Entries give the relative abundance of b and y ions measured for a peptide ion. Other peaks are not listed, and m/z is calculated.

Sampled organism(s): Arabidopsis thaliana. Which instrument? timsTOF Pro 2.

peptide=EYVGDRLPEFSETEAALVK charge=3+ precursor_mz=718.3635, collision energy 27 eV
430.302 48 y4
474.256 74 y9++
501.340 60 y5
630.382 47 y6
711.830 16 b12++
731.430 100 y7
860.472 57 y8
881.455 71 y16++
930.989 65 y17++
947.504 49 y9
1094.573 24 y10

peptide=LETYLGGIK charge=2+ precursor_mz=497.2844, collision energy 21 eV
243.134 44 b2
317.218 41 y3
374.240 82 y4
487.324 60 y5
650.387 35 y6
751.435 100 y7
880.477 76 y8

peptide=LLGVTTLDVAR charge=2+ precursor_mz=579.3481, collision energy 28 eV
227.175 43 b2
284.197 60 b3
345.224 58 y3
383.265 38 b4
460.251 45 y4
674.383 58 y6
775.431 100 y7
874.499 23 y8
931.521 93 y9
1044.605 58 y10

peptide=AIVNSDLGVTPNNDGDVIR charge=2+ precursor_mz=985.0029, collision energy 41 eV
387.271 63 y3
485.272 11 b5
600.299 35 b6
674.347 24 y6
713.383 44 b7
770.404 40 b8
788.390 50 y7
869.473 50 b9
970.520 20 b10
999.485 100 y9
1100.533 34 y10
1199.601 47 y11
1256.623 40 y12
1410.686 31 b14

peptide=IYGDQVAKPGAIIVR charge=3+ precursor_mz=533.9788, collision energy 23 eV
277.155 64 b2
363.237 60 y7++
500.355 22 y4
512.337 51 y10++
571.393 42 y5
576.367 100 y11++
628.414 14 y6
633.880 64 y12++
662.391 55 y13++
725.467 87 y7
743.922 85 y14++
853.562 43 y8
924.599 24 y9
1023.667 19 y10

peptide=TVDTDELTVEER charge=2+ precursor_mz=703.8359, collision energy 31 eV
316.150 62 b3
532.273 58 y4
633.320 55 y5
661.268 62 b6
746.404 36 y6
774.352 100 b7
875.399 55 b8
875.447 66 y7
990.474 84 y8
1091.521 21 y9
1206.548 68 y10

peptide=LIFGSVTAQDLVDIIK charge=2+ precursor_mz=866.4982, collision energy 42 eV
431.265 100 b4
518.297 37 b5
587.376 29 y5
617.366 76 b6
917.509 53 b9
1014.583 46 y9
1115.631 35 y10
1214.699 23 y11
1358.753 47 y13
1505.821 13 y14